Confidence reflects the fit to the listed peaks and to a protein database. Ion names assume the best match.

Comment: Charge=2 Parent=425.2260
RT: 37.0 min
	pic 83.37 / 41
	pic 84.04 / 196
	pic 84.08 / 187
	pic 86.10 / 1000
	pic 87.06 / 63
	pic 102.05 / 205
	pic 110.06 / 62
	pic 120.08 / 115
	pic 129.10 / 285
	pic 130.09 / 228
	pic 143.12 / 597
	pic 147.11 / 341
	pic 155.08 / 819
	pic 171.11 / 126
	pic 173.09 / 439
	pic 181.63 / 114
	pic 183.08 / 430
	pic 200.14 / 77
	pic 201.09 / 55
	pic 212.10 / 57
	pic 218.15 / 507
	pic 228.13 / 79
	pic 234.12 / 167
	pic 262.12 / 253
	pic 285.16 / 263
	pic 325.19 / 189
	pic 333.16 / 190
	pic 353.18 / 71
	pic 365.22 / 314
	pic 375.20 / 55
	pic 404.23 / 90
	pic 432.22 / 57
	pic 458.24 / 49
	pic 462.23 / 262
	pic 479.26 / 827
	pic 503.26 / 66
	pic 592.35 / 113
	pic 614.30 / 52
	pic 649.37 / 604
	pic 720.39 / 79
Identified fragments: 147.11 = y(1), 218.15 = y(2), 365.22 = y(3), 479.26 = y(4), 592.35 = y(5), 649.37 = y(6), 325.19 = y(6)^2, 201.09 = b(2), 129.10 = y(1)-H2O, 130.09 = y(1)-NH3, 200.14 = y(2)-H2O, 462.23 = y(4)-NH3, 183.08 = b(2)-H2O, 353.18 = b(4)-H2O, 614.30 = b(6)-H2O, 102.05 = a(1), 173.09 = a(2), 143.12 = int. GL-CO, 171.11 = int. GL, 228.13 = int. LN, 234.12 = int. NF-CO, 262.12 = int. NF, 285.16 = int. GLN, 333.16 = int. NFA, 375.20 = int. LNF, 432.22 = int. GLNF, 84.04 = imm E-H2O, 84.08 = imm K-NH3, 86.10 = imm L/I, 87.06 = imm N, 120.08 = imm F
Call: EAGLNFAK - 99%
Intensity explained: 86%; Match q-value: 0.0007; Order not shown by the fragments: E1-A2

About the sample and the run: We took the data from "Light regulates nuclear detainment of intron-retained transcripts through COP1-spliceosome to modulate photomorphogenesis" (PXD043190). Sample species: Arabidopsis thaliana. Recorded for this sample: genotype: DCS2 overexpression (YFP tag); treatment: immunoprecipitation bait DCS2 (YFP tag). The enzyme used for digestion was trypsin. For these measurements the instrument was Orbitrap Fusion and fragmentation was done by HCD.